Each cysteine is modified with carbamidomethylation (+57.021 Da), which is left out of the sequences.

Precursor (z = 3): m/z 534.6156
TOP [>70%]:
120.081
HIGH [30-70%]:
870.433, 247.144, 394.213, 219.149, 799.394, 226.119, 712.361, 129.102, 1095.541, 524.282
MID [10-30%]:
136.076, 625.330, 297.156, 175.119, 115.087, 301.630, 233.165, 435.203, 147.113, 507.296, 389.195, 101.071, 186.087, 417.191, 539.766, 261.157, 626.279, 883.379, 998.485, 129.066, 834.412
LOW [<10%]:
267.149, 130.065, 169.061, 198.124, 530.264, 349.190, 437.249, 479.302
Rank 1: VFFIPQASSTSYVR
How sure: 99%
Alternatives: -
Formula: C75H112N18O21
Calculated monoisotopic mass: 1600.8249 Da
Mass error: +0.0 ppm
Intensity explained: 73%
Backbone bonds with an ion: 11 of 13
From protein: Pentraxin family member (LOC108699321, A0A1L8FBB8)
Position in protein: 27-40
Species: Xenopus laevis
Precursor neutral mass: 1600.825 Da
What each peak is: [(101.071, "imm. Q"), (120.081, "imm. F"), (136.076, "imm. Y"), (175.119, "y1"), (198.124, "int(PQ-CO)"), (219.149, "a2"), (226.119, "int(PQ)"), (247.144, "b2"), (297.156, "int(PQA)"), (394.213, "b3"), (437.249, "y3"), (479.302, "a4"), (507.296, "b4"), (524.282, "y4"), (539.766, "y10-NH3 2+"), (625.330, "y5"), (712.361, "y6"), (799.394, "y7"), (870.433, "y8"), (998.485, "y9"), (1095.541, "y10")]

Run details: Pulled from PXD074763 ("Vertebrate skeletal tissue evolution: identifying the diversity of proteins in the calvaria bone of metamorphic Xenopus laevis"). organism=Xenopus laevis. The sample: material: calvaria bone (frontoparietal); time: stage NF60 (metamorphic tadpole). The proteins were cleaved with trypsin. The spectra were recorded on Q Exactive HF-X. Note that fragments of known charge are reported as if singly charged.